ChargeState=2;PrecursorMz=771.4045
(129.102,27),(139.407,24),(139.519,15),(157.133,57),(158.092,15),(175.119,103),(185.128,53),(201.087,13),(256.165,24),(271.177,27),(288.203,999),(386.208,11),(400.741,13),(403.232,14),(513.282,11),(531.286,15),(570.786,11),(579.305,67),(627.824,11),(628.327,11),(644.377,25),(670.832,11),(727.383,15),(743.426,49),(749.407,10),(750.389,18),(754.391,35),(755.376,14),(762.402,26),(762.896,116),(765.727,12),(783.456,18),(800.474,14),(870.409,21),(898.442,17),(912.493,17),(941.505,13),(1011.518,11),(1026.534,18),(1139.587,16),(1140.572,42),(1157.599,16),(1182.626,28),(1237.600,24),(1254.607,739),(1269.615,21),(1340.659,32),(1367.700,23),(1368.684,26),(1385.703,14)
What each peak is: y1 +R at 175.12; y2 +L at 288.20; y3 +D at 403.23; y4 +Q at 531.29; y5 +L at 644.38; y6 +R at 800.47; y6++ at 400.74; y9 +NNE at 1157.60; y9++ at 579.31; b2 +AL at 185.13; b3 +A at 256.17; b8 at 898.44; b9 +L at 1011.52; b10 +Q at 1139.59; b11 +D at 1254.61; b12 +L at 1367.70; y1-NH3 at 158.09; y2-NH3 at 271.18; y3-NH3 at 386.21; y4-H2O at 513.28; y6-NH3 at 783.46; y7-NH3 at 912.49; y8-NH3 at 1026.53; y9-NH3 at 1140.57; y9-NH3++ at 570.79; y10-NH3 at 1269.62; y11-NH3 at 1340.66; y11-NH3++ at 670.83; y12-NH3++ at 727.38; b11-NH3 at 1237.60; a2 at 157.13; p-H2O++ at 762.40; p-NH3++ at 762.90; int AE at 201.09
Rank 1: ALAENNERLQDLR 99%
Calculated mass: 1540.7958 Da
Error: -0.9 ppm
Backbone bonds with an ion: 9 of 12
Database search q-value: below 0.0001
Organism: Akkermansia muciniphila
Residues whose order the peaks leave open: A1-L2, N5-E7

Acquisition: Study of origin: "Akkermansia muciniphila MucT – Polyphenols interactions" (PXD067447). Origin (species): Akkermansia muciniphila ATCC BAA-835. Sample conditions: strain: MucT (ATCC BAA-835); material: cells; medium: basal medium; treatment: vehicle control; time: 12 h. Enzyme used for proteolysis: trypsin. How were the spectra acquired? On Orbitrap Exploris 480, using HCD.